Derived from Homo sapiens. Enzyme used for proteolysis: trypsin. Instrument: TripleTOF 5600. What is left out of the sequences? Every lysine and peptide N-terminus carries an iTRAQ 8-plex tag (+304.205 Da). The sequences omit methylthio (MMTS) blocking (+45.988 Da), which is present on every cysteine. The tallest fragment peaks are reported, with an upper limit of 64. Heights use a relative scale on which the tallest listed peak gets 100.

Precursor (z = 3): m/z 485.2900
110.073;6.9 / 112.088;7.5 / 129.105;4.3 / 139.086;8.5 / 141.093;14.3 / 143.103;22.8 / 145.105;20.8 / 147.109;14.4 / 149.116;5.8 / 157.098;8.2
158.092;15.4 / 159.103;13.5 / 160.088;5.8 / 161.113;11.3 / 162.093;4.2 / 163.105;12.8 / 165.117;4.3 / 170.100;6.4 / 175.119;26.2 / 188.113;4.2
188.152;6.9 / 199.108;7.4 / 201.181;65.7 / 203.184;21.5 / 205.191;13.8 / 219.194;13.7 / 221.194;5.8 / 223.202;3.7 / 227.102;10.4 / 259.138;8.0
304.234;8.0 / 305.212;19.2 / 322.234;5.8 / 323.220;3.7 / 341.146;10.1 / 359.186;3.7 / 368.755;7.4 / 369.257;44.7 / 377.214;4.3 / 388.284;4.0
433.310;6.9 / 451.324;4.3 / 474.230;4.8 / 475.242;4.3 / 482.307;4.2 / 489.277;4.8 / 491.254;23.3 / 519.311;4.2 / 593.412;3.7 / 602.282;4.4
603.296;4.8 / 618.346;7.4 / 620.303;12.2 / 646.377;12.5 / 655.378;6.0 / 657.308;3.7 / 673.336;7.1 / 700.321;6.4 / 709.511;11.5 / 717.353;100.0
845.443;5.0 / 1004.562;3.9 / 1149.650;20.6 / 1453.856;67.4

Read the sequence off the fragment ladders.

Precursor at m/z 485.2900 and 3+, hence neutral mass 1452.848 Da.

y ladder as read from the C-terminus, with water plus a proton (19.018) as the base:
y1 175.119: +156.101 = R
y3 377.214: +202.095 = a gap that could be A + M, or T + T
y4 491.254: +114.040 = N
y5 620.303: +129.049 = E
y6 717.353: +97.050 = P
Delta (MH+ - last y): 736.50 = K(+304.21) with the terminal +304.21

From these steps alone: KPEN[202.095 Da]R.

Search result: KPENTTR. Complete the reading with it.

202.095 = TT (calculated 202.095)
Total: 1452.851 Da calculated, 1452.848 Da from the precursor.

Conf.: 98%
Fragment matches:
- y1, 175.119
- y3, 377.214
- y4, 491.254
- y5, 620.303
- y6, 717.353
- y6 2+, 359.186
- b1 2+, 369.257
- b3 2+, 482.307
- y1-NH3, 158.092
- y2-NH3, 259.138
- y4-NH3, 474.230
- y5-H2O, 602.282
- y6-NH3, 700.321
- a1, 709.511
- precursor, 1453.856
- int. PEN, 341.146
- imm R-NH3, 112.088
- tag ion, 305.212